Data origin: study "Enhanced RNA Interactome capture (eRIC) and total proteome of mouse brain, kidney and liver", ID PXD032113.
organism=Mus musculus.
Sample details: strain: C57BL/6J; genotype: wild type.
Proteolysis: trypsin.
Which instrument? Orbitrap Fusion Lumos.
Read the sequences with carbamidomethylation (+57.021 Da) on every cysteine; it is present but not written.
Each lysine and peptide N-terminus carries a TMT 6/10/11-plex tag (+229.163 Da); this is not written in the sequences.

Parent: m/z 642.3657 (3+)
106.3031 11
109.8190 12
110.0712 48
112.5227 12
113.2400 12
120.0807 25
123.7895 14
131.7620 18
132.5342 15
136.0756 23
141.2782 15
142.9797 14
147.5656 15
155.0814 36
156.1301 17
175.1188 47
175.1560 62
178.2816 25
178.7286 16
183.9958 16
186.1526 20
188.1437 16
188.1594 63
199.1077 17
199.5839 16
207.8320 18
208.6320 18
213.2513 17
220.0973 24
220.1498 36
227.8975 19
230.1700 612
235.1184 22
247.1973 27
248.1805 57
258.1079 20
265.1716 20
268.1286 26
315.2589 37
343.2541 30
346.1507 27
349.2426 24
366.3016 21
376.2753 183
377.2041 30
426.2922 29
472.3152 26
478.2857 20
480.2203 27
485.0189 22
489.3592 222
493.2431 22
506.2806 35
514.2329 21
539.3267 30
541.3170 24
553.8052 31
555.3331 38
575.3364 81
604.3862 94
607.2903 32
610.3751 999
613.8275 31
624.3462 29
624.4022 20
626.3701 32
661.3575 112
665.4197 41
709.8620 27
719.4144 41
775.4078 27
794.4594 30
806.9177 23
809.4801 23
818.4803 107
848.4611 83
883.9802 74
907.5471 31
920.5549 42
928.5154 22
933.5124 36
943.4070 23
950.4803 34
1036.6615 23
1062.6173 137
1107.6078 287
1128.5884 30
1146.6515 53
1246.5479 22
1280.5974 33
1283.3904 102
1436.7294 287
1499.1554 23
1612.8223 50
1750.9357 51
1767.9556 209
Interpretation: FEKEDVDDIK
Match confidence: 99%
Lower-ranked matches: -
Formula: C78[13C]12H144N15[15N]3O27 | Monoisotopic mass: 1924.0762 Da | Explained intensity: 37% | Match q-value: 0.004 | Protein match: Synaptosomal-associated protein 47 (Snap47, Q8R570) | Position in protein: 249-258 | Organism: Mus musculus | Neutral mass: 1924.075 Da | Order taken from the database: F1-E2, K3-E4
Ion assignments: y1 +K at 376.2753; y2 +I at 489.3592; y3 +D at 604.3862; y4 +D at 719.4144; y5 +V at 818.4803; y6 +D at 933.5124; b2 +FE at 506.2806; b5 +KED at 1107.6078; b7++ +VD at 661.3575; b8 +D at 1436.7294; b9++ +I at 775.4078; b8-H2O++ at 709.8620; a1 at 349.2426; a2 at 478.2857; imm. F at 120.0807; intact tag at 230.1700